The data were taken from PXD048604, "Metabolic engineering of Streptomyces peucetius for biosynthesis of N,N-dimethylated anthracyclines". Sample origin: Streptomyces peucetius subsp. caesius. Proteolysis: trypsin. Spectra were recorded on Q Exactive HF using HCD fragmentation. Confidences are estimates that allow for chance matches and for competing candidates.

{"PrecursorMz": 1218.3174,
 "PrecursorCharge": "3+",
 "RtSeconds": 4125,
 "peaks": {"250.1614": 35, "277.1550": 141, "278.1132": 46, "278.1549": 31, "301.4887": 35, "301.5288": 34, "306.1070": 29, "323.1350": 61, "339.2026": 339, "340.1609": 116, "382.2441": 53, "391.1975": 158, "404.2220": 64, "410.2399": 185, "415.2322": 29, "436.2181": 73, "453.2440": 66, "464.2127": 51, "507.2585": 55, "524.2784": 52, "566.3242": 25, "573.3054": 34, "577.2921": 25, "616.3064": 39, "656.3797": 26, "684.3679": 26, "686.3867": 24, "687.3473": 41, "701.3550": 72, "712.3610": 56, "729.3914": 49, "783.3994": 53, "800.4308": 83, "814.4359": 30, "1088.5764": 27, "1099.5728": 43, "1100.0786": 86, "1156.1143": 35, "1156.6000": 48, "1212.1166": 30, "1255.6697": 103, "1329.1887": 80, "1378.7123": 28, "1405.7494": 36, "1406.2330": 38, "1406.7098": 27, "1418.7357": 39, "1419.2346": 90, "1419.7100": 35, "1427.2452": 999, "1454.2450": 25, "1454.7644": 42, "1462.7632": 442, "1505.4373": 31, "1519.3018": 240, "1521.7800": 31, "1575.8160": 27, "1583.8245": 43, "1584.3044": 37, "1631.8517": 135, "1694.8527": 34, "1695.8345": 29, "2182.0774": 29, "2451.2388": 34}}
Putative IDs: {"YLNPQLAPVFAQLSTAQVLFNYFGRLPAEQTR": "fairly confident"}
Modified residues: none
Calculated mass: 3651.9202 Da
Explained intensity: 77%
Bonds covered: 13 of 31
Precursor neutral mass: 3651.930 Da
Order not fixed by the main ion series: Y1-L2, P4-Q5, A11-Q12, S14-R25, P27-E29, Q30-R32
Marked peaks: y25 2+ at 1427.2452 | y26 2+ at 1462.7632 | internal PQL at 339.2026 | y27 2+ at 1519.3018 | internal PQLA at 410.2399 | b3 at 391.1975 | b2 at 277.1550 | y29 2+ at 1631.8517 | internal NPQ at 340.1609 | y22 2+ at 1255.6697 | y25-NH3 2+ isotope at 1419.2346 | y19 2+ isotope at 1100.0786 | b7 at 800.4308 | y23 2+ at 1329.1887 | y6 at 701.3550 | internal LNPQ at 453.2440 | y3 at 404.2220 | b6-NH3 at 712.3610 | b7-NH3 at 783.3994 | b6 at 729.3914 | y10-H2O at 1156.6000 | internal NY at 278.1132 | y19 2+ at 1099.5728 | y25-NH3 2+ at 1418.7357 | b5 at 616.3064 | y20 2+ at 1156.1143 | y14-NH3 at 1694.8527 | y7 at 814.4359 | internal APVF at 415.2322 | y24 2+ at 1378.7123 | y26-NH3 2+ at 1454.2450